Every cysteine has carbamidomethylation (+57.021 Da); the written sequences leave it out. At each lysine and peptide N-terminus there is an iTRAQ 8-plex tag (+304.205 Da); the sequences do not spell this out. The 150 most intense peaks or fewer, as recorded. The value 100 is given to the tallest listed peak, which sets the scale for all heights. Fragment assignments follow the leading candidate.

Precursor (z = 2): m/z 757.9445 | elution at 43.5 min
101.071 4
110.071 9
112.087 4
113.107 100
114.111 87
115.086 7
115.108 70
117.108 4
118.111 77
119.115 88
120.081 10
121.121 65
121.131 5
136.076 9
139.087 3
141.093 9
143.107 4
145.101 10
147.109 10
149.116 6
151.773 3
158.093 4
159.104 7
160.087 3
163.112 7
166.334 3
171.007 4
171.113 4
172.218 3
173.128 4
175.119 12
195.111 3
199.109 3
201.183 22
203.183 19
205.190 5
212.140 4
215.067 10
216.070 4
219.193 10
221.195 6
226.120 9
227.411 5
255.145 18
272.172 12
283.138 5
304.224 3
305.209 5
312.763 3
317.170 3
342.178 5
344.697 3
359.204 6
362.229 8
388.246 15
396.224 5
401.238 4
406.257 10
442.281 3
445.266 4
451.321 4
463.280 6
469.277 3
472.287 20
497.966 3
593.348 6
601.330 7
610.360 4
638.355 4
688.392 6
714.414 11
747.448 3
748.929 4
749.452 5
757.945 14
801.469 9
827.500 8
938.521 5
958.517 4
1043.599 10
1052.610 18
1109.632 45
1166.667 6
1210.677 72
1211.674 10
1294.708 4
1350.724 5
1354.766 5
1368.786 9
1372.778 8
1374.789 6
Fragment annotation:
175.12: y1+
272.17: y2+
359.20: y3+
472.29: y4+
601.33: y5+
714.41: y6+
827.50: y7+
1052.61: y9+
1109.63: y10+
406.26: b1+
463.28: b2+
688.39: b4+
801.47: b5+
1043.60: b7+
158.09: y1-NH3+
255.15: y2-NH3+
342.18: y3-NH3+
938.52: y8-NH3+
469.28: y8-H2O++
445.27: b2-H2O+
757.95: prec++
283.14: int GPQ
396.22: int GPQL
101.07: imm(Q)
112.09: imm(R-NH3)
113.11: tag reporter
114.11: tag reporter
115.11: tag reporter
117.11: tag reporter
118.11: tag reporter
119.12: tag reporter
121.12: tag reporter
Suggested sequence: TGPQLLELSPR
P(correct): 0.99
Also possible: none in contention
Molecular formula: C60[13C]7H115N18[15N]O20; Monoisotopic mass: 1513.8771 Da; Error: -1.7 ppm; Matched intensity: 63%; Bond coverage: 9 of 10; Organism: Capra hircus; Neutral mass: 1513.874 Da

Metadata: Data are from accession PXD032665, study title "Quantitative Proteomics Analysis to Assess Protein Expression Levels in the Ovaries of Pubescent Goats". Material from Capra hircus was analysed. Sample details: strain: Anhui white goat; material: ovary; itraq mix: prepubertal and pubertal ovaries. Proteins were proteolysed with trypsin. Data were collected on Q Exactive HF.